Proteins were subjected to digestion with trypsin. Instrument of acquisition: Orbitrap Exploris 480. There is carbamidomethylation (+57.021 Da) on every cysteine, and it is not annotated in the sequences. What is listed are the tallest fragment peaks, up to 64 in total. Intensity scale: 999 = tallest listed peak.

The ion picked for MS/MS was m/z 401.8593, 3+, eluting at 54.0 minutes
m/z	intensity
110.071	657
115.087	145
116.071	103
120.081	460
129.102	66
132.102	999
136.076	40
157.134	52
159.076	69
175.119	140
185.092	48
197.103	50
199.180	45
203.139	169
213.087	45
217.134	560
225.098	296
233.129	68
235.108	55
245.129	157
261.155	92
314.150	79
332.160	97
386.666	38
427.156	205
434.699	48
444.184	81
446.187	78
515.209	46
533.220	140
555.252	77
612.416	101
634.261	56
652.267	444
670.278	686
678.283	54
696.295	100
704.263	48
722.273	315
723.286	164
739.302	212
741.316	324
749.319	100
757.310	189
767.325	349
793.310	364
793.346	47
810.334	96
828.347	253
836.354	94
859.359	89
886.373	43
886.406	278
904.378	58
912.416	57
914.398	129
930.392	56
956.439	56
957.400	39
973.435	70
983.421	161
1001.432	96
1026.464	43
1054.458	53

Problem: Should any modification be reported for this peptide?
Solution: None.

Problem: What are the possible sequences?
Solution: HSSDKDPFSAL
Posterior probability: 0.99
Could also be: -

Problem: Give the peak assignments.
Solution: y1 (132.10), b6 (670.28), imm. H (110.07), int(PF-CO) (217.13), imm. F (120.08), b6-H2O (652.27), b7 (767.33), b2 (225.10), a8 (886.41), b4 (427.16), y2 (203.14), b9-H2O (983.42), int(PF) (245.13), b8 (914.40), b7-H2O (749.32), int(PFS) (332.16), b9 (1001.43), int(PFS-H2O) (314.15), int(SDKD) (446.19), b5 (555.25), a9 (973.44), int(SA) (159.08), int(FS) (235.11), b10-H2O (1054.46), a2 (197.10), int(DP-CO) (185.09), int(DP) (213.09)

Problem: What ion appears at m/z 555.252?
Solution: m/z 555.252: b5, the first 5 residues (HSSDK), charge 1+.

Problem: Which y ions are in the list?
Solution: y1 and y2.

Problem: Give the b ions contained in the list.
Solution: b2, b4, b5, b6, b7, b8 and b9.